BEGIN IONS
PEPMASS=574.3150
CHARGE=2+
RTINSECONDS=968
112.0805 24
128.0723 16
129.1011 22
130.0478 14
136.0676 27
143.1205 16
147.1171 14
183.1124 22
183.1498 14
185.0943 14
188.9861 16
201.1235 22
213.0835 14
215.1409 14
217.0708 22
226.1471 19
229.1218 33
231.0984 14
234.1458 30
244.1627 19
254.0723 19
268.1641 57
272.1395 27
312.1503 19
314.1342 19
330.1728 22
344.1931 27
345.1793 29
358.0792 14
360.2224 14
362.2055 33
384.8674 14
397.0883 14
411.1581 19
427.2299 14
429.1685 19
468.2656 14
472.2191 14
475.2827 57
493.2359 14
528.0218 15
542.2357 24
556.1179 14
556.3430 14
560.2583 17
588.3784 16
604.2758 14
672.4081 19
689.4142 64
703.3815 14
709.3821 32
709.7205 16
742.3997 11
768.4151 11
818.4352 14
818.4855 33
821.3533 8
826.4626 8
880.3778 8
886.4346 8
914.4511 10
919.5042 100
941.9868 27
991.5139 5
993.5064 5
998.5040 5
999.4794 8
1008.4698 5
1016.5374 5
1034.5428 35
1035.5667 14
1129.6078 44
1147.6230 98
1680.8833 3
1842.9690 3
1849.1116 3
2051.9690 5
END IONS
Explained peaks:
919.5042: y8
1147.6230: parent
689.4142: y6
475.2827: y4
1034.5428: y9
362.2055: y3
229.1218: b2
234.1458: y2
345.1793: y3-NH3
344.1931: y3-H2O
542.2357: b5-H2O
129.1011: y1-H2O
201.1235: a2
312.1503: b3-H2O
560.2583: b5
588.3784: y5
768.4151: b7-H2O
1016.5374: y9-H2O
Sequences that fit:
1. LDTETLLQSK, 99%
Chemical formula: C49H86N12O19; Theoretical neutral mass: 1146.6132 Da; Precursor error: +1.9 ppm; Matched intensity: 41%; Backbone bonds with an ion: 7 of 9; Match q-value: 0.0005

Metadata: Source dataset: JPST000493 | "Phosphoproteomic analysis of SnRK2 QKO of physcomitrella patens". Cleaved with trypsin. The measurements were made on TripleTOF 5600.